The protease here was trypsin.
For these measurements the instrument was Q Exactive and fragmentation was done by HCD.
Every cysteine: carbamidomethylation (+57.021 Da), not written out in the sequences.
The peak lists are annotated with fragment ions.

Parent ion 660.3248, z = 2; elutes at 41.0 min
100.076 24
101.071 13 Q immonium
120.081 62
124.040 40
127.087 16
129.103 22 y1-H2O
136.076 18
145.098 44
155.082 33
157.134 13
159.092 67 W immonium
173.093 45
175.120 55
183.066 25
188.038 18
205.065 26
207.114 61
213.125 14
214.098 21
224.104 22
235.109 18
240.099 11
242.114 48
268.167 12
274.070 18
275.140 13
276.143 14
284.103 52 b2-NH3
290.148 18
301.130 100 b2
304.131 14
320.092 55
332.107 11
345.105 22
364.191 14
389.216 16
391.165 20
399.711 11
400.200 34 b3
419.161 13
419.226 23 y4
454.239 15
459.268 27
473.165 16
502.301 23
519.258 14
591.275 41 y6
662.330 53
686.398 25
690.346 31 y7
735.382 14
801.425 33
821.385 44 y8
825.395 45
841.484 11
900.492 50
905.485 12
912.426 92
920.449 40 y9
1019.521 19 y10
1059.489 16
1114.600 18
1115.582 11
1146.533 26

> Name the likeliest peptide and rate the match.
{"WNVVMVGDGQSK": 0.99}
Probably co-isolated: ATSFSYCLVDR (2+), giving b2 173.093, y1 175.120, y2 290.148, y3 389.216, y4 502.301, y5 662.330, y6 825.395, y7 912.426, y8 1059.489, y9 1146.533